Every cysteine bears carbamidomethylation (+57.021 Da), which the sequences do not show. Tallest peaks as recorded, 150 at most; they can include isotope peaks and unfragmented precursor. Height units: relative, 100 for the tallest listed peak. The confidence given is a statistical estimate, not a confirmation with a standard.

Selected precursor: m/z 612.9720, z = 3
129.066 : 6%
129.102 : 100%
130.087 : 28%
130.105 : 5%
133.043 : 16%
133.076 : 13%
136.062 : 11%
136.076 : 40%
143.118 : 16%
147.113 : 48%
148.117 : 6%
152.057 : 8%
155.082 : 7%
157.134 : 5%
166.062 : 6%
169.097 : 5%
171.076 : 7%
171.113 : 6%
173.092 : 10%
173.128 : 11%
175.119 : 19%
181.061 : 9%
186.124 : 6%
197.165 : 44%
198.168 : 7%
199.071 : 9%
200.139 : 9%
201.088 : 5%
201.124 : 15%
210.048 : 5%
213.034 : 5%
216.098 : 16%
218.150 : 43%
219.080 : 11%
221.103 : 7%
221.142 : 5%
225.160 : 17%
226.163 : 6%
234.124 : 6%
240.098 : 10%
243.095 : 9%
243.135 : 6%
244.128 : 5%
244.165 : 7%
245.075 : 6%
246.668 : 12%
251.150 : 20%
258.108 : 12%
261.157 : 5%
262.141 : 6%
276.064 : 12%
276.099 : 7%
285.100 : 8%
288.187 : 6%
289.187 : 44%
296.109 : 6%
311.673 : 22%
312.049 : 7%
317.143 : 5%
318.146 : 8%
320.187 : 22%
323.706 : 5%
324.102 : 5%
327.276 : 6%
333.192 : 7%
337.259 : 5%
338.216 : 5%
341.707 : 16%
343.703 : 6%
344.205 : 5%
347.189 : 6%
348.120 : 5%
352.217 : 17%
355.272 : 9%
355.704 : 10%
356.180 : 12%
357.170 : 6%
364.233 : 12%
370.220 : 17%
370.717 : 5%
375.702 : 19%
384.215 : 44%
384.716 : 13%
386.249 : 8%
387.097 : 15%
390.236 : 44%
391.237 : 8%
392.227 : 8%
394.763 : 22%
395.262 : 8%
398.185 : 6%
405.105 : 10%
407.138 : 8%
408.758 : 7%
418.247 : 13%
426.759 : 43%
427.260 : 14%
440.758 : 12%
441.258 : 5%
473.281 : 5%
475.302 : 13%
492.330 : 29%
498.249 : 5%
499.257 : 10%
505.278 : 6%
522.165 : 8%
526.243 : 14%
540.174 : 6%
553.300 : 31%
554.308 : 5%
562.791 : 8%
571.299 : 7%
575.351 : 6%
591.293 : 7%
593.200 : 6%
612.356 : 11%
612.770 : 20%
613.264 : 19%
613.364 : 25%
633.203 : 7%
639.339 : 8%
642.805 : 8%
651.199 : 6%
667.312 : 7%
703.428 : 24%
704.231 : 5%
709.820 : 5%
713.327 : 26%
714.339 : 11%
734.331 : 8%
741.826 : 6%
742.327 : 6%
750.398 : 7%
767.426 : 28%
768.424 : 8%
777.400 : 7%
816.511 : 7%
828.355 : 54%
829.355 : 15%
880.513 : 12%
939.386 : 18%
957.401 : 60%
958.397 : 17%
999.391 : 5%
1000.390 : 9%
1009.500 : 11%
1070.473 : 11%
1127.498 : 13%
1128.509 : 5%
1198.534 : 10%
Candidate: KLLHM[+15.9949]AGIEDCYTAAK 99%
Formula: C79H129N21O25S2 | Calculated mass: 1835.8910 Da | Explained intensity: 62% | Bond coverage: 13 of 15 | Protein match: Small ribosomal subunit protein uS5 (rps-2, P51403) | Residues: 208-223 | Neutral mass: 1835.894 Da | Stretches of unproven order: K1-L3
Ions assigned: 129.066 (internal-AG); 129.102 (y1-H2O); 130.087 (y1-NH3); 130.105 (y1-H2O iso1); 133.043 (immonium C(cam)); 136.076 (immonium Y); 143.118 (internal-GI-CO); 147.113 (y1); 148.117 (y1 iso1); 155.082 (internal-TA-H2O); 171.113 (internal-GI); 173.092 (internal-TA); 200.139 (y2-H2O); 201.124 (y2-NH3); 218.150 (y2); 219.080 (internal-M[+15.9949]A); 225.160 (b2-NH3); 226.163 (b2-NH3 iso1); 243.135 (internal-IE); 244.128 (internal-TAA); 245.075 (internal-ED); 246.668 (b4 2+); 251.150 (internal-LH); 276.064 (internal-DC); 276.099 (internal-M[+15.9949]AG); 285.100 (internal-HM[+15.9949]); 289.187 (y3); 296.109 (internal-CY-CO); 311.673 (b5-NH3 2+); 320.187 (b5 2+); 324.102 (internal-CY); 327.276 (a3); 337.259 (b3-H2O); 347.189 (b6-NH3 2+); 355.272 (b3); 355.704 (b6 2+); 357.170 (y6 2+); 364.233 (internal-LLH); 375.702 (b7-NH3 2+); 384.215 (b7 2+); 384.716 (b7 2+ iso1); 387.097 (internal-EDC-H2O); 390.236 (y4); 391.237 (y4 iso1); 398.185 (internal-LHM[+15.9949]); 405.105 (internal-EDC); 440.758 (b8 2+); 441.258 (b8 2+ iso1); 475.302 (b4-NH3); 492.330 (b4); 505.278 (b9 2+); 540.174 (internal-DCYT); 553.300 (y5); 554.308 (y5 iso1); 562.791 (b10 2+); 642.805 (b11 2+); 703.428 (b7-CH4SO); 709.820 (y13-CH4SO 2+); 713.327 (y6); 741.826 (y13 2+); 742.327 (y13 2+ iso1); 750.398 (b7-NH3); 767.426 (b7); 768.424 (b7 iso1); 816.511 (b8-CH4SO); 828.355 (y7); 829.355 (y7 iso1); 880.513 (b8); 939.386 (y8-H2O); 957.401 (y8); 958.397 (y8 iso1); 1070.473 (y9); 1127.498 (y10); 1128.509 (y10 iso1); 1198.534 (y11)

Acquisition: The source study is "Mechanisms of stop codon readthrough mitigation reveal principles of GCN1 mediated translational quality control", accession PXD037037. Organisms in this study: Caenorhabditis elegans and Homo sapiens. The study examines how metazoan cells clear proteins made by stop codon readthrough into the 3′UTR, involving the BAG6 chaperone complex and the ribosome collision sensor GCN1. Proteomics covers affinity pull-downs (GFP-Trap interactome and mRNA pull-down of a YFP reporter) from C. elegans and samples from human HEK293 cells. Digest: trypsin. Measured on Q Exactive HF (HCD).